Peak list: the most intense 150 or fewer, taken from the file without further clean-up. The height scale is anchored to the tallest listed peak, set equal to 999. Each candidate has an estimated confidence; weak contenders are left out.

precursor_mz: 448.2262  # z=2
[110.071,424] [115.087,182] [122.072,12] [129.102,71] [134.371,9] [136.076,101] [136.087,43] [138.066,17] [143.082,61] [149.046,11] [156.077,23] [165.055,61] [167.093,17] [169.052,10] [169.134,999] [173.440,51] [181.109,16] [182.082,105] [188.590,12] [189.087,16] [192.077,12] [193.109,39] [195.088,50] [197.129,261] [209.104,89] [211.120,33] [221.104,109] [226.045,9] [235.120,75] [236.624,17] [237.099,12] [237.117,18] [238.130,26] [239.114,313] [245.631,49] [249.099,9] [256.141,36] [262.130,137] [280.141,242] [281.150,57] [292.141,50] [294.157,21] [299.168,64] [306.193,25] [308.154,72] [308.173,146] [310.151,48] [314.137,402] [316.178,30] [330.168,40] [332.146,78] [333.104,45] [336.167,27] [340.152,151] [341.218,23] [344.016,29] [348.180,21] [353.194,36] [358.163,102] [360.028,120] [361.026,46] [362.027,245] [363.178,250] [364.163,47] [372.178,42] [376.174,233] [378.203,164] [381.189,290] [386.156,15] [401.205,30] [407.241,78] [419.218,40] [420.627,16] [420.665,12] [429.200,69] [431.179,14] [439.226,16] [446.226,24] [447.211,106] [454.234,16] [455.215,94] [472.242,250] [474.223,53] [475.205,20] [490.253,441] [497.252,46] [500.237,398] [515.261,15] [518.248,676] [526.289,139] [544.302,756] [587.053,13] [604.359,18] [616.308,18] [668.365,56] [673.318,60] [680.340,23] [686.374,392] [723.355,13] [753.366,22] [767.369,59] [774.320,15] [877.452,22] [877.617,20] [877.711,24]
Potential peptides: {"AAHTHPVY": 0.99}
Mods: none; Share of listed intensity explained: 40%; Cleavages seen: 6 of 7; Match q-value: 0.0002
Interpreted peaks:
| m/z | ion |
|---|---|
| 518.248 | b5 |
| 490.253 | a5 |
| 110.071 | imm. H |
| 500.237 | b5-H2O |
| 381.189 | b4 |
| 363.178 | b4-H2O |
| 280.141 | b3 |
| 376.174 | int HTH |
| 115.087 | a2 |
| 378.203 | y3 |
| 262.130 | b3-H2O |
| 447.211 | int AHTH |
| 182.082 | y1 |
| 358.163 | int HTH-H2O |
| 136.076 | imm. Y |
| 308.154 | b6^2 |
| 143.082 | b2 |
| 281.150 | y2 |
| 292.141 | int AHT-H2O |
| 310.151 | int AHT |
| 497.252 | y4-H2O |
| 353.194 | a4 |
| 336.167 | int THP |
| 753.366 | y6 |
| 616.308 | y5 |
| 515.261 | y4 |

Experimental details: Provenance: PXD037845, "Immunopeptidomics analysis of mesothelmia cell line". Species of origin: Homo sapiens. No enzymatic digestion preceded the measurement of these peptides. Recorded on Orbitrap Fusion.